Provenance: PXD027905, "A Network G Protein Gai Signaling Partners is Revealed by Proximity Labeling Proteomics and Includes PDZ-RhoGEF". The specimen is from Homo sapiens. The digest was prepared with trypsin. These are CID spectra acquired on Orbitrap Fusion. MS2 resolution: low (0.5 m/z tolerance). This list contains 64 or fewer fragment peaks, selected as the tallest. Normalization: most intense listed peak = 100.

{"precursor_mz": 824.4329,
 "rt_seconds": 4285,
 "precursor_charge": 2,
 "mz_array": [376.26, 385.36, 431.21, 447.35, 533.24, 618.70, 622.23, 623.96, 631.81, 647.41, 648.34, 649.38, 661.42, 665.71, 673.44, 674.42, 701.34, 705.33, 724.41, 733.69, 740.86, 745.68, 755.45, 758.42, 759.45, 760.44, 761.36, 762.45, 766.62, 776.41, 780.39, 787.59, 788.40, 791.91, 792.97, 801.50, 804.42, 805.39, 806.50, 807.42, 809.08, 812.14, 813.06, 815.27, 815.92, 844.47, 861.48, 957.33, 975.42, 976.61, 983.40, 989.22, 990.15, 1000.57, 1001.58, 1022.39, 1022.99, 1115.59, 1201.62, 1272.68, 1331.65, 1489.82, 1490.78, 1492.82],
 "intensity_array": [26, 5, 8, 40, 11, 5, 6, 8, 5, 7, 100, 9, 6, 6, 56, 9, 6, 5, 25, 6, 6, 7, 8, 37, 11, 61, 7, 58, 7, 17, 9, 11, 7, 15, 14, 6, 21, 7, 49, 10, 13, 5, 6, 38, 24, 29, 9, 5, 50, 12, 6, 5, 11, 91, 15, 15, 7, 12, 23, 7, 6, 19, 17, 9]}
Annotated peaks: 447.35 -> y2 | 673.44 -> y4 | 787.59 -> y5 | 844.47 -> y6 | 1000.57 -> y8 | 1115.59 -> y9 | 1331.65 -> y11 | 533.24 -> b3 | 648.34 -> b4 | 705.33 -> b5 | 804.42 -> b6 | 861.48 -> b7 | 975.42 -> b8 | 1201.62 -> b10 | 1272.68 -> b11 | 957.33 -> b8-H2O | 776.41 -> a6 | 376.26 -> y1 or a2 | 815.27 -> parent-H2O²⁺ | 649.38 -> b4 isotope | 674.42 -> y4 isotope | 788.40 -> y5 isotope | 805.39 -> b6 isotope | 976.61 -> b8 isotope | 1001.58 -> y8 isotope
First choice: [+229.1629]-SSEDGVGNPEAK[+229.1629], probability 99%
Mods: a TMT 6/10/11-plex tag on the N-terminus and a TMT 6/10/11-plex tag on K12
Elemental formula: C63[13C]8H116N16[15N]2O26
Precursor mass error: -0.3 ppm
Backbone bonds with an ion: 9 of 11
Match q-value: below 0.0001
Protein match: Zinc finger protein 597 (ZNF597, Q96LX8)
Protein positions: 93-104
Organism: Homo sapiens
Stretches of unproven order: S2-E3, P9-E10